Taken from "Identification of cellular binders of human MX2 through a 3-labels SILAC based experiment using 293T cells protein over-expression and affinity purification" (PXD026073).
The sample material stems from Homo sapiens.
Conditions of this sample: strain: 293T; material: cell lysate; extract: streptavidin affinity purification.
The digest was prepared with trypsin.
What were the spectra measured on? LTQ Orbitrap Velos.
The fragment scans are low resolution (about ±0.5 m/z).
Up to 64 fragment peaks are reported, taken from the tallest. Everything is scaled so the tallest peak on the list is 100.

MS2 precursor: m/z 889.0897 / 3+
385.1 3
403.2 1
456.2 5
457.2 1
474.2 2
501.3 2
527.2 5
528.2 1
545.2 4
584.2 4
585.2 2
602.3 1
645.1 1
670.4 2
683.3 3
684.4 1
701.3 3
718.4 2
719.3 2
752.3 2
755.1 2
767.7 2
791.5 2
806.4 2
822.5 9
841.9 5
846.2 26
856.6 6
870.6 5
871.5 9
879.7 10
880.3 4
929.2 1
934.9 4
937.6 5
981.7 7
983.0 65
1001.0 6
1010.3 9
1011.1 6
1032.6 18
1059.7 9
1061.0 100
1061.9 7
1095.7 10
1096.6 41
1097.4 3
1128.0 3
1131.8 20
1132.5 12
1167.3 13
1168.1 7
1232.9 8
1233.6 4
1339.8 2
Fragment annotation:
983.0 → y17^2
1032.6 → y18^2 +V
1061.0 → y19^2 +G
1096.6 → y20^2 +A
1131.8 → y21^2 +A
1167.3 → y22^2 +A
822.5 → y23^3 +M
545.2 → b6
701.3 → b8 +GV
385.1 → b4-H2O
456.2 → b5-H2O
527.2 → b6-H2O
584.2 → b7-H2O
457.2 → b5-H2O M+1
528.2 → b6-H2O M+1
585.2 → b7-H2O M+1
First choice: SIMAAAGVPVVEGYHGEDQSDQC[Carbamidomethyl]LK[Label:2H(4)], probability 0.90
Modifications: carbamidomethylation on C23 and a SILAC label on K25
Theoretical neutral mass: 2664.2462 Da
Mass error: +0.4 ppm
Matched intensity: 60%
Bond coverage: 7 of 24
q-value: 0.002
Protein's organism: Homo sapiens
Order not fixed by the main ion series: S1-I2, P9-K25